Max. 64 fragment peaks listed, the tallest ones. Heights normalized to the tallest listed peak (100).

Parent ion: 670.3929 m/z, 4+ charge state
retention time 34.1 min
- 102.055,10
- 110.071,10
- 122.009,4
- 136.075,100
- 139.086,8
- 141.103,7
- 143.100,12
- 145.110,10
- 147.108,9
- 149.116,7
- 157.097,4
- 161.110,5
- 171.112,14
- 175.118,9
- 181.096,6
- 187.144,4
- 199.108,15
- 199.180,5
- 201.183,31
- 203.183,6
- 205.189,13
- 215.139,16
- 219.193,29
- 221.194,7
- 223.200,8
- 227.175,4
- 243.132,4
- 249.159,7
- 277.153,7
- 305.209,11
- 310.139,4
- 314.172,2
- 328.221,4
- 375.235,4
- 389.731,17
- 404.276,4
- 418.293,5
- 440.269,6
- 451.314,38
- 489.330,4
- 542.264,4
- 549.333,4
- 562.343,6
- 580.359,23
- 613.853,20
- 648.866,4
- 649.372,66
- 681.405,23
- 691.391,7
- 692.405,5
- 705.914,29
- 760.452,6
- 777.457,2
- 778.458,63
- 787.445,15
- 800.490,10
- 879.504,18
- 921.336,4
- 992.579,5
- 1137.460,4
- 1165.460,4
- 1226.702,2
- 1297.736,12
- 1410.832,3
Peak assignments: 451.314 -> y1 +K[iTRAQ8plex], 580.359 -> y2 +E, 681.405 -> y3 +T, 778.458 -> y4 +P, 389.731 -> y4^2+, 879.504 -> y5 +T, 800.490 -> b4, 549.333 -> b7^2+ +PSL, 1226.702 -> b8 +E, 613.853 -> b8^2+, 1297.736 -> b9 +A, 649.372 -> b9^2+, 1410.832 -> b10 +I, 705.914 -> b10^2+, 787.445 -> b11^2+ +Y, 562.343 -> y2-H2O, 760.452 -> y4-H2O, 440.269 -> b5-H2O^2+, 171.112 -> internal-TP-CO, 181.096 -> internal-TP-H2O, 187.144 -> internal-IT-CO, 199.108 -> internal-TP, 199.180 -> internal-LI-CO, 215.139 -> internal-IT, 227.175 -> internal-LI, 243.132 -> internal-LE, 249.159 -> internal-IY-CO, 277.153 -> internal-IY, 314.172 -> internal-LEA, 328.221 -> internal-LIT, 102.055 -> imm. E, 136.075 -> imm. Y, 305.209 -> intact tag
Ranking:
* [iTRAQ8plex]-REPLPSLEAIYLITPTEK[iTRAQ8plex] (99%)
PTMs: an iTRAQ 8-plex tag on the N-terminus and an iTRAQ 8-plex tag on K18
Calculated mass: 2677.5516 Da
Precursor error: -3.4 ppm
Share of listed intensity explained: 71%
Bonds covered: 11 of 17
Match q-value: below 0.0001
Residues whose order the peaks leave open: R1-L4, P5-L7

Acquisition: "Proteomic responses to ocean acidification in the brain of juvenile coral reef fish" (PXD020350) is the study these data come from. This one is from Acanthochromis polyacanthus. Cleaved with trypsin. Instrument of acquisition: Q Exactive HF.